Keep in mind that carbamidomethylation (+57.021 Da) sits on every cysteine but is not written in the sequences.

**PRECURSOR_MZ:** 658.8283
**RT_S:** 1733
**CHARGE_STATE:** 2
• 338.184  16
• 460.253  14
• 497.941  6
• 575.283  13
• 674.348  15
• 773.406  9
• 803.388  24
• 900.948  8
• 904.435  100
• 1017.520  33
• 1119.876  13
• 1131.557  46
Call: NANLTEVDVADR
Confidence: 0.99
Calculated mass: 1315.6368 Da
Precursor error: +4.0 ppm
Intensity explained: 83%
Backbone bonds with an ion: 7 of 11
Annotation: 460.253 is y4 | 575.283 is y5 | 674.348 is y6 | 803.388 is y7 | 904.435 is y8 | 1017.520 is y9 | 1131.557 is y10

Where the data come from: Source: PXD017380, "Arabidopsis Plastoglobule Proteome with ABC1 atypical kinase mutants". Sample organism: Arabidopsis thaliana. Recorded for this sample: strain: Col-0; time: 2.5 weeks growth; medium: soil, 16 hour photoperiod. Digestion was done with trypsin. Data acquired on Q Exactive.